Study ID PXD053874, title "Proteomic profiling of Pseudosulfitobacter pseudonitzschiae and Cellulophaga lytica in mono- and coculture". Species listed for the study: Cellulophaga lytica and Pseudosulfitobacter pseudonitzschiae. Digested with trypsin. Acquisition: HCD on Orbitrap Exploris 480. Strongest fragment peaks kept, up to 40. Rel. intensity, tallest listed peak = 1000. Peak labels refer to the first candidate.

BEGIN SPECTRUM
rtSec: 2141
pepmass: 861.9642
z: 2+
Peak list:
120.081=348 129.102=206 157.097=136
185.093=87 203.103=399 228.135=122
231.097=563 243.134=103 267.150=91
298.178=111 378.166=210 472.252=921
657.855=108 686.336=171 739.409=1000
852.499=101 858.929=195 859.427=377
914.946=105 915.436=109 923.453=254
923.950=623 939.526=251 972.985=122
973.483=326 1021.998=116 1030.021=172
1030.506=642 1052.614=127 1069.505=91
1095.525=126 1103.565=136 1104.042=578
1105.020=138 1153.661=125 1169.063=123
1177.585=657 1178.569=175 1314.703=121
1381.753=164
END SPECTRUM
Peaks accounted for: 472.252 -> y4, 739.409 -> y7, 852.499 -> y8, 939.526 -> y9, 1052.614 -> y10, 1153.661 -> y11, 1381.753 -> y13, 157.097 -> b2, 228.135 -> b3, 129.102 -> a2, 298.178 -> int(SIP)
Likeliest peptide: GVANPMTISIPGIPNNK (99%)
Formula: C75H127N21O23S; Precursor mass error: +0.2 ppm; Intensity explained: 31%; Backbone bonds with an ion: 9 of 16; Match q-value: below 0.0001; Protein: Gliding motility-associated protein GldM (Celly_0757, F0RCB2); Location: 345-361; Taxon: Cellulophaga lytica; Order not shown by the fragments: G1-V2, P5-M6, P11-I13, P14-K17